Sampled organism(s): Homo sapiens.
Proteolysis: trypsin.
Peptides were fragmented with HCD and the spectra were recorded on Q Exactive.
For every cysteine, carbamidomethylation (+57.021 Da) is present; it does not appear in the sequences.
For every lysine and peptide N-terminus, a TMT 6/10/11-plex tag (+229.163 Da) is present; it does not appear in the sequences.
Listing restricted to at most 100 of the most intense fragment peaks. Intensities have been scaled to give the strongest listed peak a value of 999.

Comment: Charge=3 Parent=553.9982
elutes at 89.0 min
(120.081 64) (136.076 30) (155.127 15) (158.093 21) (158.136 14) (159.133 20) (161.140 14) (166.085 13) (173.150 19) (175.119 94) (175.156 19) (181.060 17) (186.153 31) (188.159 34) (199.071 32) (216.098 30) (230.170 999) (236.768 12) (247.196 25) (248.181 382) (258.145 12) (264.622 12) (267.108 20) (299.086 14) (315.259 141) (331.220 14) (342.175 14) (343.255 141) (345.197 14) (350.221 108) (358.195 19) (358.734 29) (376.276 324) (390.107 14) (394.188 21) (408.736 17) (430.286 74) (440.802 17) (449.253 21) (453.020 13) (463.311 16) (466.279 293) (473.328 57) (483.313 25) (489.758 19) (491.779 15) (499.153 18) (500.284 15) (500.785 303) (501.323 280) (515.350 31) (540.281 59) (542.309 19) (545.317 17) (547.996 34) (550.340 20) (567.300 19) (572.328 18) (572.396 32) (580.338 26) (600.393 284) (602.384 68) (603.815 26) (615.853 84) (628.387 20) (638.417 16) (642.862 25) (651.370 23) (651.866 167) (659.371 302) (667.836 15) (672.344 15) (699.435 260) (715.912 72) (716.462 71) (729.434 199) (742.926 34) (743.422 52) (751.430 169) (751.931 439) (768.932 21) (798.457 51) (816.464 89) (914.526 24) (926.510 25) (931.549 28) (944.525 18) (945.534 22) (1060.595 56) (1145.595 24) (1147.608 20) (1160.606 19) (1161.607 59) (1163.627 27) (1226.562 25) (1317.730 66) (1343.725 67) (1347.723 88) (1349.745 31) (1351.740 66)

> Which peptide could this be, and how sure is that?
ISAVESQPSRK (99%)

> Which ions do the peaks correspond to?
216.10 -> int. SQ, 230.17 -> cleaved tag, 258.15 -> int. SAV, 315.26 -> a1, 343.26 -> b1, 350.22 -> y4-NH3++, 358.73 -> y4++, 376.28 -> y1, 430.29 -> b2, 466.28 -> y6++, 473.33 -> a3, 483.31 -> b3-H2O, 501.32 -> b3, 515.35 -> y2-NH3, 548.00 -> parent-H2O+++, 572.40 -> a4, 580.34 -> y8++, 600.39 -> b4, 602.38 -> y3-NH3, 615.85 -> y9++, 642.86 -> b10++, 659.37 -> y10++, 699.44 -> y4-NH3, 716.46 -> y4, 729.43 -> b5, 798.46 -> b6-H2O, 816.46 -> b6, 914.53 -> y6-NH3, 926.51 -> b7-H2O, 931.55 -> y6, 944.53 -> b7, 945.53 -> b7 iso1, 1060.60 -> y7, 1317.73 -> y10

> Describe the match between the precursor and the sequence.
The mass error is +0.4 ppm, as the calculated m/z is 553.9980.

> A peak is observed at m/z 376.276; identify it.
The peak at m/z 376.276 is assigned to y1, which represents the last residue (K), charge 1+.

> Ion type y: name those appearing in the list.
y1, y4, y6, y7, y8, y9 and y10.